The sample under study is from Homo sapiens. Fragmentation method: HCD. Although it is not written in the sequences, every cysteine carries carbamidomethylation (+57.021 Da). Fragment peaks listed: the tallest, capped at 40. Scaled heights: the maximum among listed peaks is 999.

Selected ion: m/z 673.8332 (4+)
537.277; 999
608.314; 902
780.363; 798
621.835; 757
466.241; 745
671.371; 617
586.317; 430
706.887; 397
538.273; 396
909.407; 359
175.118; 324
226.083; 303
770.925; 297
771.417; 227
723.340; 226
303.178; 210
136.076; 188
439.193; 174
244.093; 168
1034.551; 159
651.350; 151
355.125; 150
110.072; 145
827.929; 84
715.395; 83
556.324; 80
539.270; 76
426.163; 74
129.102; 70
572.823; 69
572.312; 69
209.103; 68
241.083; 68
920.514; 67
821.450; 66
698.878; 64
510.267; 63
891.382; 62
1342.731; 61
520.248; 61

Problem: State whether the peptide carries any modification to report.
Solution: Modifications to report: none.

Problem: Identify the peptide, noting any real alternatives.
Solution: TEAHVLGLVNHAVAQNEEGDAAYQR - 99%

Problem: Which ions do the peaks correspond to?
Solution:
| m/z | ion |
|---|---|
| 537.277 | y4 |
| 608.314 | y5 |
| 780.363 | y7 |
| 621.835 | b12 2+ |
| 466.241 | y3 |
| 671.371 | b13 2+ |
| 586.317 | b11 2+ |
| 706.887 | b14 2+ |
| 909.407 | y8 |
| 175.118 | y1 |
| 226.083 | internal NE-H2O |
| 770.925 | b15 2+ |
| 723.340 | y6 |
| 303.178 | y2 |
| 136.076 | immonium Y |
| 439.193 | b4 |
| 244.093 | internal NE |
| 1034.551 | b10 |
| 651.350 | b6 |
| 110.072 | immonium H |
| 827.929 | b16 2+ |
| 209.103 | internal AH |
| 920.514 | b9 |
| 821.450 | b8 |
| 891.382 | y8-H2O |
| 520.248 | b5-H2O |

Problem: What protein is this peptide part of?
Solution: Enoyl-CoA hydratase domain-containing protein 2, mitochondrial (ECHDC2, Q86YB7), residues 199 to 223.